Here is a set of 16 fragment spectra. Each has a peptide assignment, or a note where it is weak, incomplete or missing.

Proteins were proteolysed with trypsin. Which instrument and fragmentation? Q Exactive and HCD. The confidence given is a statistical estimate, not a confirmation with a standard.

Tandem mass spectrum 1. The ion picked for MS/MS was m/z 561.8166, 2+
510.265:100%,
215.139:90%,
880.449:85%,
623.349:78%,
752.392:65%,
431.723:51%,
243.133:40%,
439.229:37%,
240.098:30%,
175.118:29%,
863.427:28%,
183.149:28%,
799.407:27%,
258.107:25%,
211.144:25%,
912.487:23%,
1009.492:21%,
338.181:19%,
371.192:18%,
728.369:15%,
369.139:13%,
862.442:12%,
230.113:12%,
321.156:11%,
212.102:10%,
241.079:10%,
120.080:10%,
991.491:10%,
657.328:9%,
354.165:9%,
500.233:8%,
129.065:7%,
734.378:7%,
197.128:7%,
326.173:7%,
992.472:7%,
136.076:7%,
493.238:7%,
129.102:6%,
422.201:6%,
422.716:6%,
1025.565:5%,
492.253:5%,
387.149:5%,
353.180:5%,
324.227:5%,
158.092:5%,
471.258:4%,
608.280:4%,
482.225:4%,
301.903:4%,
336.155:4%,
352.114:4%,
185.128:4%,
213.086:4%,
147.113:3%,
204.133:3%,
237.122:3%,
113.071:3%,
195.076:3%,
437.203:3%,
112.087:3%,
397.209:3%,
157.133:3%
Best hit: PLIAAGEQPAR 99%
Interpreted peaks: 175.12 y1+, 657.33 y6+, 728.37 y7+, 799.41 y8+, 912.49 y9+, 1025.57 y10+, 211.14 b2+, 324.23 b3+, 158.09 y1-NH3+, 183.15 a2+, 112.09 imm. R-NH3

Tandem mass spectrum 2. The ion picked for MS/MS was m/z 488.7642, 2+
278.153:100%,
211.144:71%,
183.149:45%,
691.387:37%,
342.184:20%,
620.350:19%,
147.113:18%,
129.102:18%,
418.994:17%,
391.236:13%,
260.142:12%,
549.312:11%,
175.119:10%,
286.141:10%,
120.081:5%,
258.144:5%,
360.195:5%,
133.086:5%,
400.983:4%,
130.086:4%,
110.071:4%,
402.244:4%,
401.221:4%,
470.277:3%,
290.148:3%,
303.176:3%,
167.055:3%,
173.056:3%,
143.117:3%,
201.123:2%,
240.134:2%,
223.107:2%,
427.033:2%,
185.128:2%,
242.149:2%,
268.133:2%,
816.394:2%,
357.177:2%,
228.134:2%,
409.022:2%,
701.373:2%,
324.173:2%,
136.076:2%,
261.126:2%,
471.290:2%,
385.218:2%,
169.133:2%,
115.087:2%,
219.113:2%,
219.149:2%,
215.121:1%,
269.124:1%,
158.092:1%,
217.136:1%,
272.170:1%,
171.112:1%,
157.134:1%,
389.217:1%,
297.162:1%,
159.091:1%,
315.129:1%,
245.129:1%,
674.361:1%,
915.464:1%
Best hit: DGIAAFVQR 99%
Interpreted peaks: 175.12 y1+, 303.18 y2+, 402.24 y3+, 549.31 y4+, 620.35 y5+, 691.39 y6+, 173.06 b2+, 286.14 b3+, 357.18 b4+, 158.09 y1-NH3+, 385.22 y3-NH3+, 268.13 b3-H2O+, 258.14 a3+, 242.15 int(GIA), 290.15 int(AAF), 389.22 int(AAFV), 120.08 imm. F

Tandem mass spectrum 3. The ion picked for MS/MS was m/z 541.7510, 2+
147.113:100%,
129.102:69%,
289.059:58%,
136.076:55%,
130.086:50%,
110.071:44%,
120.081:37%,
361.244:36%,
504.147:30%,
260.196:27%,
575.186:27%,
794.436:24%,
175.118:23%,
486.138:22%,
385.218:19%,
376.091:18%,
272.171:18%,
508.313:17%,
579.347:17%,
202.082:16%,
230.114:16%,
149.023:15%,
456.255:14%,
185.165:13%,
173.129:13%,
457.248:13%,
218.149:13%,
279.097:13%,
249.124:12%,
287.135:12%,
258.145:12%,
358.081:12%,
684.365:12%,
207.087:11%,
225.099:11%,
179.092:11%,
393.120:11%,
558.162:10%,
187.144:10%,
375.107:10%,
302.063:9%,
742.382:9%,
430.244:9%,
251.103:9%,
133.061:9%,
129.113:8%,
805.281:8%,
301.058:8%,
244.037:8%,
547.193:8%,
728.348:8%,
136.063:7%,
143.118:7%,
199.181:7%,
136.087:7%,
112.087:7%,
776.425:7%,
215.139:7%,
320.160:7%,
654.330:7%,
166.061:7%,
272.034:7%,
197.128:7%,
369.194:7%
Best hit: C[Trioxidation]HSQAFTIK 45% / C[Trioxidation]HSQAFTLK 45%
Interpreted peaks (best match): 147.11 y1+, 260.20 y2+, 361.24 y3+, 508.31 y4+, 579.35 y5+, 794.44 y7+, 289.06 b2+, 376.09 b3+, 504.15 b4+, 575.19 b5+, 129.10 y1-H2O+, 130.09 y1-NH3+, 776.43 y7-H2O+, 457.25 y8-H2O++, 358.08 b3-H2O+, 486.14 b4-H2O+, 558.16 b5-NH3+, 547.19 a5+, 187.14 int(TI-CO), 197.13 int(TI-H2O), 207.09 int(HS-H2O), 215.14 int(TI), 225.10 int(HS), 249.12 int(FT), 287.14 int(SQA), 320.16 int(AFT), 110.07 imm. H, 120.08 imm. F

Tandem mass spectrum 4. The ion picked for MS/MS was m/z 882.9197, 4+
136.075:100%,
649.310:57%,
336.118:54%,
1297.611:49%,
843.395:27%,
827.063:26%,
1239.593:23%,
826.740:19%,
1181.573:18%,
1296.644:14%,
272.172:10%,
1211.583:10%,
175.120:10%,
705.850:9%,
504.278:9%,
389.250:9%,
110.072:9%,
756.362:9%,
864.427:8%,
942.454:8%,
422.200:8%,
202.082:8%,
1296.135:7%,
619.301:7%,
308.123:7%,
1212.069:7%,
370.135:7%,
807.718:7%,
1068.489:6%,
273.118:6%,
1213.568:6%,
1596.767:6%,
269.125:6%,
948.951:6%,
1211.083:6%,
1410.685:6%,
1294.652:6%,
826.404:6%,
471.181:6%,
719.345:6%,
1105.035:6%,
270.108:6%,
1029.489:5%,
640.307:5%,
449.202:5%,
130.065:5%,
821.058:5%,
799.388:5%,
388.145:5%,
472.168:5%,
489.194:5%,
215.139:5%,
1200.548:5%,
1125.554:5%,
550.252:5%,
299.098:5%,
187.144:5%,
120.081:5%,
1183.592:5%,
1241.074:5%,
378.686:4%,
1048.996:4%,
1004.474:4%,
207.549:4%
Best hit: DGYLTDNSAIGPDLAQHYWLPGNSVSHDDTLR picked at isotope +1 95%
Interpreted peaks: 175.12 y1+, 389.25 y3+, 504.28 y4+, 619.30 y5+, 756.36 y6+, 378.69 y6++, 843.40 y7+, 422.20 y7++, 942.45 y8+, 1029.49 y9+, 1200.55 y11+, 1297.61 y12+, 649.31 y12++, 1410.69 y13+, 705.85 y13++, 1596.77 y14+, 948.95 y16++, 1105.04 y19++, 1211.08 y21++, 807.72 y21+++, 1239.59 y22++, 826.74 y22+++, 1296.14 y23++, 864.43 y23+++, 336.12 b3+, 449.20 b4+, 550.25 b5+, 640.31 y12-H2O++, 1004.47 y17-NH3++, 1241.07 b23-H2O++, 308.12 a3+, 187.14 int(LT-CO), 202.08 int(NS), 215.14 int(LT), 269.13 int(PGN), 270.11 int(GPD), 273.12 int(NSA), 388.15 int(DNSA), 110.07 imm. H, 136.08 imm. Y, 1211.58 y21++ iso1, 1296.64 y23++ iso1

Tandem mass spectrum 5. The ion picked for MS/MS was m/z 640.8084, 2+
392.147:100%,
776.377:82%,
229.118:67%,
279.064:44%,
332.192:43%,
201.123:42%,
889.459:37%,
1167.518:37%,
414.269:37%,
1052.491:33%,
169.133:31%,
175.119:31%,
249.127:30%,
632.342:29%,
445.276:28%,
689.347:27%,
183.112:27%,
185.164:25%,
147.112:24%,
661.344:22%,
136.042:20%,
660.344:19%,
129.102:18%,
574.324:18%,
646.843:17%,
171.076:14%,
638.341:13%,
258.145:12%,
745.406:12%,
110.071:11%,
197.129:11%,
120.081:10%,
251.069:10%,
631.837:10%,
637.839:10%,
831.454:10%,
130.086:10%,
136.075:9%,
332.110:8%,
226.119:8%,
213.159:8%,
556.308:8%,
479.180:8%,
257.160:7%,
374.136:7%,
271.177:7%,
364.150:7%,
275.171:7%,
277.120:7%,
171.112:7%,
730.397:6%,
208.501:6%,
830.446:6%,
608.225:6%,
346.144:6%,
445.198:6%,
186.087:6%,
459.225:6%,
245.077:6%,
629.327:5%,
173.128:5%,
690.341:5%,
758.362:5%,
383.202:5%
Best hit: LDM[Dioxidation]LSDELGQK 90%
Interpreted peaks: 147.11 y1+, 275.17 y2+, 332.19 y3+, 445.28 y4+, 574.32 y5+, 689.35 y6+, 776.38 y7+, 889.46 y8+, 1052.49 y9+, 1167.52 y10+, 229.12 b2+, 392.15 b3+, 129.10 y1-H2O+, 130.09 y1-NH3+, 257.16 y2-H2O+, 258.15 y2-NH3+, 556.31 y5-H2O+, 758.36 y7-H2O+, 374.14 b3-H2O+, 201.12 a2+, 364.15 a3+, 171.11 int(LG), 186.09 int(GQ), 245.08 int(DE), 249.13 int(M[Dioxidation]L-CO), 251.07 int(DM[Dioxidation]-CO), 277.12 int(M[Dioxidation]L), 279.06 int(DM[Dioxidation]), 332.11 int(SDE), 479.18 int(DM[Dioxidation]LS)

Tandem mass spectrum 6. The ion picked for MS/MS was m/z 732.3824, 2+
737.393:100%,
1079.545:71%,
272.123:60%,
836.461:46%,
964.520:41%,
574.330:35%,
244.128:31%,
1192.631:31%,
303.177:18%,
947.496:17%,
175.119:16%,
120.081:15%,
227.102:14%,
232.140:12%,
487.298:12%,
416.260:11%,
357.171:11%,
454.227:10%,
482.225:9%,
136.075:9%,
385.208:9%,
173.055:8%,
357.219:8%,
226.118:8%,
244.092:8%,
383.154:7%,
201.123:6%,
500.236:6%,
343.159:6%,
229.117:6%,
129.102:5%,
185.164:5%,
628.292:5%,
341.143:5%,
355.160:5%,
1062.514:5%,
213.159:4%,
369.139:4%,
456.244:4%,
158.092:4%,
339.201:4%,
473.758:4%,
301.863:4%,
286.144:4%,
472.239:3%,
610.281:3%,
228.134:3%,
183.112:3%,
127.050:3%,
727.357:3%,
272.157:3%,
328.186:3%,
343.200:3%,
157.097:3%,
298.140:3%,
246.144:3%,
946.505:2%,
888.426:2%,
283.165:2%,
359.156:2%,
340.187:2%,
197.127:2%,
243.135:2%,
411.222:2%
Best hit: N[Deamidated]GVLDQVYSALAGR 99%
Interpreted peaks: 175.12 y1+, 232.14 y2+, 303.18 y3+, 416.26 y4+, 487.30 y5+, 574.33 y6+, 737.39 y7+, 836.46 y8+, 964.52 y9+, 1079.55 y10+, 1192.63 y11+, 173.06 b2+, 272.12 b3+, 385.21 b4+, 500.24 b5+, 628.29 b6+, 727.36 b7+, 158.09 y1-NH3+, 946.51 y9-H2O+, 947.50 y9-NH3+, 473.76 y9-H2O++, 1062.51 y10-NH3+, 482.23 b5-H2O+, 610.28 b6-H2O+, 244.13 a3+, 472.24 a5+, 129.10 int(GV-CO), 157.10 int(GV), 185.16 int(VL-CO), 201.12 int(LD-CO), 213.16 int(VL), 228.13 int(QV), 229.12 int(LD), 244.09 int(DQ), 328.19 int(VLD), 343.16 int(DQV), 456.24 int(VLDQ), 136.08 imm. Y

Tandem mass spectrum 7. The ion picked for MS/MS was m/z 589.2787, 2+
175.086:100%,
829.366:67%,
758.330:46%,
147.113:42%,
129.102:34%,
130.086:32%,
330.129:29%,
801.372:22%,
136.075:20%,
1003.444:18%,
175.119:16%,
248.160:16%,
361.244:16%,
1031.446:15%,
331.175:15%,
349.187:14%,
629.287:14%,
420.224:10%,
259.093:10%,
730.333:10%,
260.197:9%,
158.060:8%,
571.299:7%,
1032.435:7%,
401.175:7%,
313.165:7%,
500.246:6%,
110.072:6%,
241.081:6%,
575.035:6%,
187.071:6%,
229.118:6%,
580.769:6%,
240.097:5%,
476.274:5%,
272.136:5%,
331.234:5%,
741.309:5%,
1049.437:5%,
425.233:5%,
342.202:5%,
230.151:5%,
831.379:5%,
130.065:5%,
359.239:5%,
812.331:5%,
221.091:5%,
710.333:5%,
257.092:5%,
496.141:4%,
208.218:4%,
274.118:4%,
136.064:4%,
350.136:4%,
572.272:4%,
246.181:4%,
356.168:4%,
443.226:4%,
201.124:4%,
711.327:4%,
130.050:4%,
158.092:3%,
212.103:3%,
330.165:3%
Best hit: RDEVEEAW[Oxidation]K 90%
Interpreted peaks: 147.11 y1+, 349.19 y2+, 420.22 y3+, 272.14 b2+, 401.18 b3+, 500.25 b4+, 629.29 b5+, 758.33 b6+, 829.37 b7+, 1031.45 b8+, 129.10 y1-H2O+, 130.09 y1-NH3+, 331.18 y2-H2O+, 1003.44 y8-H2O+, 741.31 b6-NH3+, 730.33 a6+, 801.37 a7+, 580.77 prec-NH3++, 330.13 int(EEA)

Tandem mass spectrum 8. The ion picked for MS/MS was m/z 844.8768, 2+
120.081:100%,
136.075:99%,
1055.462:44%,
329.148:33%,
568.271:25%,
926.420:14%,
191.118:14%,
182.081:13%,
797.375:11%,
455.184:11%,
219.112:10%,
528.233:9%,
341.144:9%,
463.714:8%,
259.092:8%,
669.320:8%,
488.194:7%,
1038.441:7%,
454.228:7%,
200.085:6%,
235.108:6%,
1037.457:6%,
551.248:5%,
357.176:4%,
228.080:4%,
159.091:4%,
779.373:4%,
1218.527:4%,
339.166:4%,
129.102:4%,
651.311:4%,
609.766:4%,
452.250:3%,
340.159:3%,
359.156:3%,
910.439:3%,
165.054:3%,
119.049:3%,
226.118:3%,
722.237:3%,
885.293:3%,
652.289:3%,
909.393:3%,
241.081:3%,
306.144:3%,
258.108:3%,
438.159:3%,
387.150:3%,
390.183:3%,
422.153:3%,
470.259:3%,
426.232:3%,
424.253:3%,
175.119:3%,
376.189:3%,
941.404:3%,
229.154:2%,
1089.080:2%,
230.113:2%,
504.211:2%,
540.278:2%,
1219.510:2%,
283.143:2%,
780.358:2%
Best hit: NPQDITQEEYAAFY 99%
Interpreted peaks: 182.08 y1+, 329.15 y2+, 340.16 b3+, 455.18 b4+, 568.27 b5+, 669.32 b6+, 797.38 b7+, 926.42 b8+, 1055.46 b9+, 1218.53 b10+, 438.16 b4-NH3+, 551.25 b5-NH3+, 651.31 b6-H2O+, 652.29 b6-NH3+, 779.37 b7-H2O+, 780.36 b7-NH3+, 909.39 b8-NH3+, 1037.46 b9-H2O+, 1038.44 b9-NH3+, 540.28 a5+, 191.12 int(AF-CO), 219.11 int(AF), 226.12 int(PQ), 230.11 int(TQ), 235.11 int(YA), 241.08 int(EE-H2O), 258.11 int(QE), 259.09 int(EE), 306.14 int(YAA), 341.14 int(PQD), 357.18 int(QDI), 359.16 int(TQE), 387.15 int(QEE), 422.15 int(EEY), 454.23 int(PQDI), 120.08 imm. F, 136.08 imm. Y

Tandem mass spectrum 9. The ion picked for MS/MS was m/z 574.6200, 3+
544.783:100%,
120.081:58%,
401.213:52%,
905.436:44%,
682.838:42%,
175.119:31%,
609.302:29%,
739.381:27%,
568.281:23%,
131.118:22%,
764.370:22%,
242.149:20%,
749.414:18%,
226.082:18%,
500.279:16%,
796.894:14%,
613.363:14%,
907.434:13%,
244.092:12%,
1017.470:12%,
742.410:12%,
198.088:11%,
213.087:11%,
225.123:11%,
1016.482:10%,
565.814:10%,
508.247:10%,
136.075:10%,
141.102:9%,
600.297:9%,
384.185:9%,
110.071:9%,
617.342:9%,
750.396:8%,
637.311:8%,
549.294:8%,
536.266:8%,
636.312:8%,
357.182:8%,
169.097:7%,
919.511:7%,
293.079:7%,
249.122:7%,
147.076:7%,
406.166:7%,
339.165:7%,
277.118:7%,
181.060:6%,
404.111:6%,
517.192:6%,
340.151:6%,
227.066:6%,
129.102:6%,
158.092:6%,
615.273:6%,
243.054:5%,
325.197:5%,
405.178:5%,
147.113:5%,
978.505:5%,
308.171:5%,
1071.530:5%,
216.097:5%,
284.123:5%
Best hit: QDLFEPARPGYSNAR picked at isotope +1 99%
Interpreted peaks: 175.12 y1+, 764.37 y7+, 544.78 y10++, 609.30 y11++, 682.84 y12++, 739.38 y13++, 796.89 y14++, 244.09 b2+, 158.09 y1-NH3+, 1071.53 y10-NH3+, 536.27 y10-NH3++, 600.30 y11-H2O++, 226.08 b2-H2O+, 227.07 b2-NH3+, 339.17 b3-H2O+, 340.15 b3-NH3+, 615.27 b5-H2O+, 216.10 a2+, 568.28 prec-H2O+++, 141.10 int(PA-CO), 169.10 int(PA), 249.12 int(FE-CO), 277.12 int(FE), 325.20 int(PAR), 405.18 int(PGYS), 120.08 imm. F, 136.08 imm. Y

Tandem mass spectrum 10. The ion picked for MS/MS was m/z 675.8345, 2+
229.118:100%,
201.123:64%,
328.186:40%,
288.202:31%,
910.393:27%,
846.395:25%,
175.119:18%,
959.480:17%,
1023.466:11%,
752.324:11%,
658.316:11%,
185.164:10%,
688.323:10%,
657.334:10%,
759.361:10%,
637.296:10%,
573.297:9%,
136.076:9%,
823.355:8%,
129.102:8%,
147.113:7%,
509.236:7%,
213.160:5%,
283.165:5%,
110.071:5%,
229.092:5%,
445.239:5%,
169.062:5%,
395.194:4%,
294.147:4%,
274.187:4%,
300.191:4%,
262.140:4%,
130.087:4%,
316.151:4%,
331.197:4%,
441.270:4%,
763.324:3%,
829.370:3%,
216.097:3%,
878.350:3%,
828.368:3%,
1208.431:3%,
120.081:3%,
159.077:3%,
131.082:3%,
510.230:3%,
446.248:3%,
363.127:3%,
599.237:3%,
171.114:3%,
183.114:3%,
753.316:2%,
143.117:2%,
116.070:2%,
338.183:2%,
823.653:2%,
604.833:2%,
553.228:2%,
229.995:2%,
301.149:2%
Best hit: DLVLSAN[Deamidated]GANTM[Oxidation]K 99%
Interpreted peaks: 147.11 y1+, 294.15 y2+, 395.19 y3+, 509.24 y4+, 637.30 y6+, 752.32 y7+, 823.36 y8+, 910.39 y9+, 1023.47 y10+, 229.12 b2+, 328.19 b3+, 441.27 b4+, 129.10 y1-H2O+, 130.09 y1-NH3+, 331.20 y3-CH4SO+, 445.24 y4-CH4SO+, 573.30 y6-CH4SO+, 688.32 y7-CH4SO+, 759.36 y8-CH4SO+, 846.40 y9-CH4SO+, 959.48 y10-CH4SO+, 201.12 a2+, 300.19 a3+, 131.08 int(SA-CO), 159.08 int(SA), 185.16 int(LV-CO), 213.16 int(LV), 216.10 int(NT)

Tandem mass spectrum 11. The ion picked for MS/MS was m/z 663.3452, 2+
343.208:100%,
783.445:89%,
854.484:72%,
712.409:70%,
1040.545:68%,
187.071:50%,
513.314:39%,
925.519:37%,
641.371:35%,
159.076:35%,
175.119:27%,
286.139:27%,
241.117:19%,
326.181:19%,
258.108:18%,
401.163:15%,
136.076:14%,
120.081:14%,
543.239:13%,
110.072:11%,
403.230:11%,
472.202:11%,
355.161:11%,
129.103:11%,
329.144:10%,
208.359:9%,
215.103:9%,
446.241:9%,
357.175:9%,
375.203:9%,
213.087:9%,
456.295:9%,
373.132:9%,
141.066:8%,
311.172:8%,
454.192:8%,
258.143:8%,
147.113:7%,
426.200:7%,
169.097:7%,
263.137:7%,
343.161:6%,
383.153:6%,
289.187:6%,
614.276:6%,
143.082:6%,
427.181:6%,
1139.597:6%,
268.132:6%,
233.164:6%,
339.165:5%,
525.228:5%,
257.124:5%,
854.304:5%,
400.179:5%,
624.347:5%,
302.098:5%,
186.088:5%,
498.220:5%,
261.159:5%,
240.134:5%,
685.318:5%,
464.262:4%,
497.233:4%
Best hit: N[Deamidated]AVDAAAAQGIPAR 99%
Interpreted peaks: 175.12 y1+, 343.21 y3+, 456.30 y4+, 513.31 y5+, 641.37 y6+, 712.41 y7+, 783.45 y8+, 854.48 y9+, 925.52 y10+, 1040.55 y11+, 187.07 b2+, 286.14 b3+, 401.16 b4+, 472.20 b5+, 543.24 b6+, 614.28 b7+, 685.32 b8+, 326.18 y3-NH3+, 624.35 y6-NH3+, 383.15 b4-H2O+, 454.19 b5-H2O+, 525.23 b6-H2O+, 159.08 a2+, 258.14 a3+, 143.08 int(AA), 169.10 int(PA), 186.09 int(QG), 215.10 int(VD), 257.12 int(AQG), 258.11 int(DAA), 329.14 int(DAAA), 357.18 int(AVDA)

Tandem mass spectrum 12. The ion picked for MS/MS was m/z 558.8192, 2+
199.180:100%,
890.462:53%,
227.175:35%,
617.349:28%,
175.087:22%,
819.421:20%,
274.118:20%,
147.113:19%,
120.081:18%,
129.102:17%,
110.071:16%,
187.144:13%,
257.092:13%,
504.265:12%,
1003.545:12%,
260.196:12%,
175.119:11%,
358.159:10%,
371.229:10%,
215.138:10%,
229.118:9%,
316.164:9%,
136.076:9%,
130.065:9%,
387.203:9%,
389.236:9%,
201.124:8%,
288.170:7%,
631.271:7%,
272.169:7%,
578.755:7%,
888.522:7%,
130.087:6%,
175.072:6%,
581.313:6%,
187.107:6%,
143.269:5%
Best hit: LLAW[Oxidation]LDELK 90%
Interpreted peaks: 147.11 y1+, 260.20 y2+, 389.24 y3+, 504.27 y4+, 617.35 y5+, 819.42 y6+, 890.46 y7+, 1003.55 y8+, 227.18 b2+, 129.10 y1-H2O+, 130.09 y1-NH3+, 371.23 y3-H2O+, 199.18 a2+, 201.12 int(LD-CO), 229.12 int(LD), 274.12 int(AW[Oxidation]), 288.17 int(W[Oxidation]L-CO), 316.16 int(W[Oxidation]L), 358.16 int(LDE), 387.20 int(LAW[Oxidation])

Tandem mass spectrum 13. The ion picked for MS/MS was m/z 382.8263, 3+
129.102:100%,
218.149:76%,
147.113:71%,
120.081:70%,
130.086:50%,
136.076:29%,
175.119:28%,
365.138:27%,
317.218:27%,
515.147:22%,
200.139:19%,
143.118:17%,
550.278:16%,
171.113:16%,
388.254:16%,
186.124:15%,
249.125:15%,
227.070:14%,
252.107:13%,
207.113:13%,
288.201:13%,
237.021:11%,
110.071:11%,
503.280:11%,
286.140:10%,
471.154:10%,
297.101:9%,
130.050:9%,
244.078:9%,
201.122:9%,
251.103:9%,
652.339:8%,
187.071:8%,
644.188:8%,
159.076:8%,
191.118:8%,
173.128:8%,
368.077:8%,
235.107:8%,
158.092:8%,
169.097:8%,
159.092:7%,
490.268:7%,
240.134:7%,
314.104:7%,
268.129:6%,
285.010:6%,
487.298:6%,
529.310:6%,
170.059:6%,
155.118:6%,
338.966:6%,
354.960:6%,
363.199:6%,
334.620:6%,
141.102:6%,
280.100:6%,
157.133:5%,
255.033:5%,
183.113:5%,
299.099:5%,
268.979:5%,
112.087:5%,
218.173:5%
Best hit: AKDFEDAVAK with an iron(III) ion in place of three protons (+52.911 Da) (unlocalised) 90%
Interpreted peaks: 147.11 y1+, 218.15 y2+, 317.22 y3+, 388.25 y4+, 503.28 y5+, 200.14 b2+, 368.08 b3+, 515.15 b4+, 644.19 b5+, 129.10 y1-H2O+, 130.09 y1-NH3+, 201.12 y2-NH3+, 183.11 b2-NH3+, 286.14 int(DAV), 120.08 imm. F

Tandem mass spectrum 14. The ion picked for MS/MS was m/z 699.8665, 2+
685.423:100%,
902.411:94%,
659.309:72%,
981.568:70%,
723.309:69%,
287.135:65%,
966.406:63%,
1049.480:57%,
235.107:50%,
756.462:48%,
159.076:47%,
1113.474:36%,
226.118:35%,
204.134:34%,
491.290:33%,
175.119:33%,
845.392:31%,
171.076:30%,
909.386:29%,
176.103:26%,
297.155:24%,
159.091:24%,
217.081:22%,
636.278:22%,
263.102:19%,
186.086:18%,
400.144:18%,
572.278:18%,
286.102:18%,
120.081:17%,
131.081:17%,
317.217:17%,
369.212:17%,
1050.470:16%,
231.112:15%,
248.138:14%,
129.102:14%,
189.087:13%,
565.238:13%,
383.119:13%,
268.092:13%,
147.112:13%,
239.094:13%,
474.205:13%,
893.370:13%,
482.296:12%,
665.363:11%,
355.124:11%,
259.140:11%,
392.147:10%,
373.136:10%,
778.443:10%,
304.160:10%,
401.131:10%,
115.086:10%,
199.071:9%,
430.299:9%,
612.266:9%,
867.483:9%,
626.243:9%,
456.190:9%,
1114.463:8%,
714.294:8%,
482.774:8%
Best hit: N[Deamidated]TSNPQAPGTLIGK 98%
Interpreted peaks: 147.11 y1+, 204.13 y2+, 317.22 y3+, 430.30 y4+, 685.42 y7+, 756.46 y8+, 981.57 y10+, 491.29 y10++, 217.08 b2+, 129.10 y1-H2O+, 867.48 y9-NH3+, 482.77 y10-NH3++, 199.07 b2-H2O+, 286.10 b3-H2O+, 400.14 b4-H2O+, 401.13 b4-NH3+, 626.24 b6-NH3+, 189.09 a2+, 226.12 int(APG), 297.16 int(PQA), 369.21 int(PGTL), 482.30 int(PGTLI)

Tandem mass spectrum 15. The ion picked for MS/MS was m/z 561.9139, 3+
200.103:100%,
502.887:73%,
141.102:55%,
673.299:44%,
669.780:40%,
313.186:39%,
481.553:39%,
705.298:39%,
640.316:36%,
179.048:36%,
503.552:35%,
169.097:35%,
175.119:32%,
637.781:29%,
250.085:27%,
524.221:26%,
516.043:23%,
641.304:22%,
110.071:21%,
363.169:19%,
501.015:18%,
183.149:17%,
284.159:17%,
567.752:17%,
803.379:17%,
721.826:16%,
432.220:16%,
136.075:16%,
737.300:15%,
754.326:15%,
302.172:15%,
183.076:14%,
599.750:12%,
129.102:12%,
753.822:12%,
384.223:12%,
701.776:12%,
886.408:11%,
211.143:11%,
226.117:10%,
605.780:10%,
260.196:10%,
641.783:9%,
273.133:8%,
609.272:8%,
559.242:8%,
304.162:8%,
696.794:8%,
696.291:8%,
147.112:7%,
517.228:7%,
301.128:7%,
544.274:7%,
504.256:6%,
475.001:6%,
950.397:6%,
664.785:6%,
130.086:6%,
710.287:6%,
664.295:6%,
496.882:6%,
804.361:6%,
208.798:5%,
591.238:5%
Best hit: IPAGM[Oxidation]TMM[Dioxidation]YHAQER 45% / IPAGM[Oxidation]TM[Dioxidation]MYHAQER 40%
Interpreted peaks (best match): 175.12 y1+, 304.16 y2+, 432.22 y3+, 640.32 y5+, 803.38 y6+, 599.75 y9++, 701.78 y11++, 737.30 y12++, 524.22 y13+++, 211.14 b2+, 591.24 b10++, 669.78 y11-CH4SO++, 705.30 y12-CH4SO++, 183.15 a2+, 110.07 imm. H, 136.08 imm. Y

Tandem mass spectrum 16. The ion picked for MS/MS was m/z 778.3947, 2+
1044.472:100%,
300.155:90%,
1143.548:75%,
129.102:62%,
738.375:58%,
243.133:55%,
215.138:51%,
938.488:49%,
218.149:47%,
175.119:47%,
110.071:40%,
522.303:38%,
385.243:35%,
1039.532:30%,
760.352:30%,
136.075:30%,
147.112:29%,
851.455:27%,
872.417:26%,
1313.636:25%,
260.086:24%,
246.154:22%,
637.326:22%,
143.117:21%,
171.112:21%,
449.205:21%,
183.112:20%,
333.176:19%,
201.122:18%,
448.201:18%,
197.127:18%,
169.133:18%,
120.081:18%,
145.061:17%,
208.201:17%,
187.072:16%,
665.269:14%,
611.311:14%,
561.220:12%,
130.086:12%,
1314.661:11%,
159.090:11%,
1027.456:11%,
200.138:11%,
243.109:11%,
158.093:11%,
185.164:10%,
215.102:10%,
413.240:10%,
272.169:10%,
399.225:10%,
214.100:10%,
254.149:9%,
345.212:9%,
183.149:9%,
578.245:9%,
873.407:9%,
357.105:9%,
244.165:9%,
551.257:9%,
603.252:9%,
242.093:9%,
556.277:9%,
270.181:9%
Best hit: IEGIVGN[Deamidated]NFSSYVR 35% / LEGIVGN[Deamidated]NFSSYVR 35% / IEGIVGNN[Deamidated]FSSYVR 30%
Interpreted peaks (best match): 175.12 y1+, 611.31 y5+, 872.42 y7+, 1044.47 y9+, 1143.55 y10+, 1313.64 y12+, 243.13 b2+, 300.16 b3+, 413.24 b4+, 158.09 y1-NH3+, 1027.46 y9-NH3+, 215.14 a2+, 385.24 a4+, 270.18 int(GIV), 399.23 int(EGIV), 120.08 imm. F, 136.08 imm. Y